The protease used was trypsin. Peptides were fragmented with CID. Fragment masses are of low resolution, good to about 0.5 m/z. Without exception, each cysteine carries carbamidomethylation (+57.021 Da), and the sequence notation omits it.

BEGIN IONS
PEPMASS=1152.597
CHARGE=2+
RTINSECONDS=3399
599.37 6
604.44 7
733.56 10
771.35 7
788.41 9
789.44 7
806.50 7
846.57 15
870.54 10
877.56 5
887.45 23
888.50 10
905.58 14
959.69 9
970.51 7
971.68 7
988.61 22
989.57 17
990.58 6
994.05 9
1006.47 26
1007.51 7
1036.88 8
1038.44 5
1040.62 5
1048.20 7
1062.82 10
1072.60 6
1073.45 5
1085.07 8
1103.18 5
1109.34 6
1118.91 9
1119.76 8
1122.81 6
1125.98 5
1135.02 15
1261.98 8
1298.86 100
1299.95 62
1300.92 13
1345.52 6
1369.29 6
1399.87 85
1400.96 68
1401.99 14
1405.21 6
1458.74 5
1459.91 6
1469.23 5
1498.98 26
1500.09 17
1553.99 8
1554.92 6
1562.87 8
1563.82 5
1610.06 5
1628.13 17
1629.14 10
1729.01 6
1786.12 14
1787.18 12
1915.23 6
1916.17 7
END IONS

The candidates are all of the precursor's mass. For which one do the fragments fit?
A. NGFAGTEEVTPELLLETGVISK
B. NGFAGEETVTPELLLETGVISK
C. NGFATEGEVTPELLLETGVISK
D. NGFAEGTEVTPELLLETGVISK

The answer is D. Matched b and y fragment ions: 16 for A, 16 for B, 16 for C and 18 for D.

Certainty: almost certain
Labelled peaks:
604.44 → y6
733.56 → y7
788.41 → b8-H2O
806.50 → b8
846.57 → y8
877.56 → a9
887.45 → b9-H2O
905.58 → b9
959.69 → y9
988.61 → b10-H2O
1006.47 → b10
1007.51 → b10 isotope
1298.86 → y12
1299.95 → y12 isotope
1399.87 → y13
1400.96 → y13 isotope
1458.74 → b14
1459.91 → b14 isotope
1498.98 → y14
1500.09 → y14 isotope
1553.99 → b15-H2O
1610.06 → y15-H2O
1628.13 → y15
1629.14 → y15 isotope
1729.01 → y16
1786.12 → y17
1787.18 → y17 isotope
1915.23 → y18
1916.17 → y18 isotope